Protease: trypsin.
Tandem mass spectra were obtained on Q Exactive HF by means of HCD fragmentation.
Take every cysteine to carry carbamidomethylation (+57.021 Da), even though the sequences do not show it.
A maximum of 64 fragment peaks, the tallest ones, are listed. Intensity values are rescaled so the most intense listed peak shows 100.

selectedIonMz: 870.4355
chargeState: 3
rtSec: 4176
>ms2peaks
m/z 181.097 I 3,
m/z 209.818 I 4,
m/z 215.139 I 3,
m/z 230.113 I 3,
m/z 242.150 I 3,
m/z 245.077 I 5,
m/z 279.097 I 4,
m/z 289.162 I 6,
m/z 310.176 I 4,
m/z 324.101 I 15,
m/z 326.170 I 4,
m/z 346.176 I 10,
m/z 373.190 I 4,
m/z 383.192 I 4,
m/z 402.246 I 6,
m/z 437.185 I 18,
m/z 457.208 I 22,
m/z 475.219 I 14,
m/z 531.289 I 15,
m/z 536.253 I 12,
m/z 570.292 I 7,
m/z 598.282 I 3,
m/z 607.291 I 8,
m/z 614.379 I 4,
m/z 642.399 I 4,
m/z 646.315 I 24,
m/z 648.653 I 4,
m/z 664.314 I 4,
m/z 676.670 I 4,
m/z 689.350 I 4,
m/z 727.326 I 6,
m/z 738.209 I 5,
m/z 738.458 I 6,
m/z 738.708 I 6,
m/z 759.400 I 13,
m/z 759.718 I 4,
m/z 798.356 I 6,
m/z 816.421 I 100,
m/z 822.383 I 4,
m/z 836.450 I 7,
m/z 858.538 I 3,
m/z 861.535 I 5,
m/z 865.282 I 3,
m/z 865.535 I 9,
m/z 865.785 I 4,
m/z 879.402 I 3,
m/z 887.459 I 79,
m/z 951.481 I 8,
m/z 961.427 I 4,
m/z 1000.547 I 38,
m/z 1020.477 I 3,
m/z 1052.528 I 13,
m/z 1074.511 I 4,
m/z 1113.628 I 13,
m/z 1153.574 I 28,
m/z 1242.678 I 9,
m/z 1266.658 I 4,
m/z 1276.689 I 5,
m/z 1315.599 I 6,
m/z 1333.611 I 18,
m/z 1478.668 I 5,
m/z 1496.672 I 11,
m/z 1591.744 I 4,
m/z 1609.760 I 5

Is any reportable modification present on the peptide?
The answer is no.

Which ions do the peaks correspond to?
y2 289.16
y3 402.25
y4 531.29
y5 646.32
y6 759.40
y7 816.42
y8 887.46
y9 1000.55
y10 1113.63
y11 1276.69
b2 324.10
b3 437.19
b4 536.25
b5 607.29
b6 664.31
b8 822.38
b9 879.40
b13 1333.61
b14 1496.67
b15 1609.76
b13-H2O 1315.60
b14-H2O 1478.67
b15-H2O 1591.74
internal IAG 242.15
internal DE 245.08
internal PLD 326.17
internal CLV 373.19
internal GPLD 383.19

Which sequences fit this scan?
YCLVAGGTGPLDEYLIAGIDEINR
Estimated confidence: very strong, 99%

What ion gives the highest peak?
m/z 816.421, ion y7, the last 7 residues (GIDEINR), charge 1+.

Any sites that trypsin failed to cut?
It has none.